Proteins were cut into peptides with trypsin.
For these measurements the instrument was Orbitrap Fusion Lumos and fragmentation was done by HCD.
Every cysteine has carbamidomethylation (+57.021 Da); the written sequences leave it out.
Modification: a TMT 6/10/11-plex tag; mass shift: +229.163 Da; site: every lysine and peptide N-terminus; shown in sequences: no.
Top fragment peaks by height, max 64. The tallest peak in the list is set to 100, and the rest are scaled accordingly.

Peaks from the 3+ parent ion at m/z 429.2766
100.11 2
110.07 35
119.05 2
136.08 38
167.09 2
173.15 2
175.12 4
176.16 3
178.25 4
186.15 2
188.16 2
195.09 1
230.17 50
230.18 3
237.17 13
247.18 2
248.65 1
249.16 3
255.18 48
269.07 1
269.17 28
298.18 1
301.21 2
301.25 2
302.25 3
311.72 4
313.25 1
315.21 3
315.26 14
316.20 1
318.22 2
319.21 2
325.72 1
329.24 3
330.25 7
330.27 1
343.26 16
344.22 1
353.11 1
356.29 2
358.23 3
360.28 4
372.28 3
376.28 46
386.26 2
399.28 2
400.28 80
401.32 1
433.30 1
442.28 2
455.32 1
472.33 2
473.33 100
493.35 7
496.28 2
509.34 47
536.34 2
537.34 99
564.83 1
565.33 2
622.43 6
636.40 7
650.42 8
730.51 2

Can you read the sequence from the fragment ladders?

Neutral precursor mass: 1284.808 Da, from m/z 429.2766 at charge 3+.

Take water plus a proton (19.018) as the start and read the y series from the C-terminus:
y1 376.28: +357.26 = K(+229.16)
y2 473.33: +97.05 = P
y3 636.40: +163.07 = Y
From the final y ion to the full peptide (MH+): 649.42 = a gap, not read here

b ladder as read from the N-terminus, with a proton (1.007) as the base:
b1 343.26: +342.25 = L/I with the terminal +229.16
b2 400.28: +57.02 = G
b3 537.34: +137.06 = H
b4 650.42: +113.08 = L/I
Subtracting water and the last b ion from MH+: 617.38 = a gap, not read here

The matched sequence, IGHLYPK, has a theoretical mass of 1284.796 Da. The mass differences alone cannot distinguish L from I.

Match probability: 99%
Matched peaks:
| m/z | ion |
|---|---|
| 376.28 | y1 |
| 473.33 | y2 |
| 237.17 | y2²⁺ |
| 636.40 | y3 |
| 343.26 | b1 |
| 400.28 | b2 |
| 537.34 | b3 |
| 269.17 | b3²⁺ |
| 650.42 | b4 |
| 325.72 | b4²⁺ |
| 455.32 | y2-H2O |
| 315.26 | a1 |
| 372.28 | a2 |
| 509.34 | a3 |
| 622.43 | a4 |
| 167.09 | GH-CO internal |
| 195.09 | GH internal |
| 110.07 | imm. H |
| 136.08 | imm. Y |
| 230.17 | intact tag |